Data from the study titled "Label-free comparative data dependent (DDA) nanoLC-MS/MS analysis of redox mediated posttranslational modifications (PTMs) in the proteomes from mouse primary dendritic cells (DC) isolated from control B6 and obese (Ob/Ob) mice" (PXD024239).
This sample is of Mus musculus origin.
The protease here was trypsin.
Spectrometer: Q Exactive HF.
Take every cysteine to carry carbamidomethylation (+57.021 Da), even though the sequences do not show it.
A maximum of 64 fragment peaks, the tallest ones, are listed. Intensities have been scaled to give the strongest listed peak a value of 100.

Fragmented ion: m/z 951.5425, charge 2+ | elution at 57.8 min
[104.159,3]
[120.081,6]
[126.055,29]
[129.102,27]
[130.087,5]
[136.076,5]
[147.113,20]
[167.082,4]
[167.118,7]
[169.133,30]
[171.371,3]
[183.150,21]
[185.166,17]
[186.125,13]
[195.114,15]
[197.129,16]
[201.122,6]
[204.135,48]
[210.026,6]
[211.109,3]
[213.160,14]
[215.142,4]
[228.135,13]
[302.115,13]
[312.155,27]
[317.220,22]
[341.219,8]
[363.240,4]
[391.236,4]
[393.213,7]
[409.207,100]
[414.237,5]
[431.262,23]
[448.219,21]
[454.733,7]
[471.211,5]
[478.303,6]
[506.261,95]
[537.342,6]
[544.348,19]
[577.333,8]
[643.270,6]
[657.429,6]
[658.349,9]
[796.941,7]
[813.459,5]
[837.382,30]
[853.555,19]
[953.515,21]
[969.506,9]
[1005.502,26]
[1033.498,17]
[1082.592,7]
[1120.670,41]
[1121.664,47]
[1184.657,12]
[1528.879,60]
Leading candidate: IVPPPVDPSM(ox)PVILNIGK (99%)
Elemental formula: C88H148N20O24S | Calculated mass: 1901.0696 Da | Explained intensity: 63% | Protein: ATP-dependent RNA helicase A (Dhx9, O70133) | Location: 299-316 | Taxon: Mus musculus | Neutral mass: 1901.070 Da | Termini: one end was not made by the enzyme | Residues the ladder does not order: I1-V2, P4-M10, P11-V12
Assignments:
147.11: y1
204.14: y2
317.22: y3
431.26: y4
544.35: y5
657.43: y6
853.56: y8
796.94: y15^2
213.16: b2
129.10: y1-H2O
130.09: y1-NH3
186.13: y2-H2O
414.24: y4-NH3
1120.67: y11-CH4SO
1528.88: y15-CH4SO
1082.59: b11-CH4SO
185.17: a2
312.16: int. PVD
341.22: int. ILN
391.24: int. VPPP
409.21: int. PPVD
506.26: int. PPPVD
537.34: int. PVILN
1121.66: y11-CH4SO iso1